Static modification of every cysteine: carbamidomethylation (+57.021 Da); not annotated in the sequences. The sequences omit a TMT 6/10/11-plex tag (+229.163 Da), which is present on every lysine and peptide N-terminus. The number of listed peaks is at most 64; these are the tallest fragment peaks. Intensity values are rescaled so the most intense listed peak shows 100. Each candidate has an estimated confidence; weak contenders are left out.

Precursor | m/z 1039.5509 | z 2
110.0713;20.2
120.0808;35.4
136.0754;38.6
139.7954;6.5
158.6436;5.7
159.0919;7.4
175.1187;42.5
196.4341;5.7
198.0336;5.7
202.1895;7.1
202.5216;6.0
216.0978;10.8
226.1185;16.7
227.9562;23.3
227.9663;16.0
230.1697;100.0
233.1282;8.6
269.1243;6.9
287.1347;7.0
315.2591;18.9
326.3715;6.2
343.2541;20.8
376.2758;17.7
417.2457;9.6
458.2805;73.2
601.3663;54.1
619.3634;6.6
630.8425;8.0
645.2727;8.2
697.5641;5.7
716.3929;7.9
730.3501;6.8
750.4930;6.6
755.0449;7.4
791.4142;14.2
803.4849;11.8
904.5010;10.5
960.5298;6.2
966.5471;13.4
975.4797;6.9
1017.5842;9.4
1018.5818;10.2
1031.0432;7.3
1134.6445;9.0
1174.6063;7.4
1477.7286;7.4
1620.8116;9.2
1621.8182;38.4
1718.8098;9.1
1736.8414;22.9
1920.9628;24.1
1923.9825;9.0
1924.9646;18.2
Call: LN(+0.98)GFEILSEEDALLER
Certainty: 0.99
Modified residues: deamidation on N2 | Elemental formula: C89[13C]4H149N20[15N]O32 | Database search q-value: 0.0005 | Protein's organism: Drosophila melanogaster
Assigned peaks: 120.0808 imm(F) | 175.1187 y1 | 230.1697 cleaved tag | 287.1347 y2-NH3 | 315.2591 a1 | 343.2541 b1 | 417.2457 y3 | 458.2805 b2 | 601.3663 y5 | 716.3929 y6 | 791.4142 b5 | 904.5010 b6 | 1017.5842 b7 | 1018.5818 b7 M+1 | 1031.0432 prec-NH3 2+ | 1174.6063 y10 | 1477.7286 b11 | 1620.8116 y14 | 1718.8098 y15-NH3

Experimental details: The sample comes from Drosophila melanogaster. Recorded for this sample: material: embryos; time: 18-24 h after egg laying; extract: anti-HA immunoprecipitation; mixed conditions: BRWD3-HA IP and Oregon-R control IP, 3 replicates each. Protease for the digest: trypsin. Fragmentation: HCD; instrument: Orbitrap Fusion.